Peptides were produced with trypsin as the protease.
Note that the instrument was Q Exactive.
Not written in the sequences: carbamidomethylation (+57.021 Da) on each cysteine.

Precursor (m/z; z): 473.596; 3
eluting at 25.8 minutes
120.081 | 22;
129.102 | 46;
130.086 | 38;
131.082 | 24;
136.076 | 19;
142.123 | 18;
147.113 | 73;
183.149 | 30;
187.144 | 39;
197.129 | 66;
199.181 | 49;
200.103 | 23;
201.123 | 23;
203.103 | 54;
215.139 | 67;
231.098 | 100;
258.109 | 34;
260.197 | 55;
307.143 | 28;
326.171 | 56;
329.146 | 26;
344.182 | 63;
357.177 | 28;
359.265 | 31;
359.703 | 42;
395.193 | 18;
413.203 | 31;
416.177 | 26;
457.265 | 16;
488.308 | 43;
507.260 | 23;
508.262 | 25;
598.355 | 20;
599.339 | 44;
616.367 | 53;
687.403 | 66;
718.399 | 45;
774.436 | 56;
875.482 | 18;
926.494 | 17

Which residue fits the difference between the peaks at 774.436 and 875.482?
Measured gap 101.046 versus residue mass 101.048: a match to threonine (T).

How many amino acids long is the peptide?
It has 13 residues.

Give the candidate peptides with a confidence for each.
ITELSTSAQEVIK (near certain, 99%)

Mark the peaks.
ion	m/z
y1-H2O+	129.102
y1-NH3+	130.086
y1+	147.113
a2+	187.144
b2-H2O+	197.129
internal AQ	200.103
internal LS	201.123
internal TE-CO	203.103
b2+	215.139
internal TE	231.098
internal QE	258.109
y2+	260.197
b3-H2O+	326.171
internal AQE	329.146
b3+	344.182
internal QEV	357.177
y3+	359.265
internal SAQE	416.177
b4+	457.265
y4+	488.308
y5-H2O+	598.355
y5-NH3+	599.339
y5+	616.367
y6+	687.403
y7+	774.436
y8+	875.482

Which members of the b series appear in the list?
b2, b3 and b4.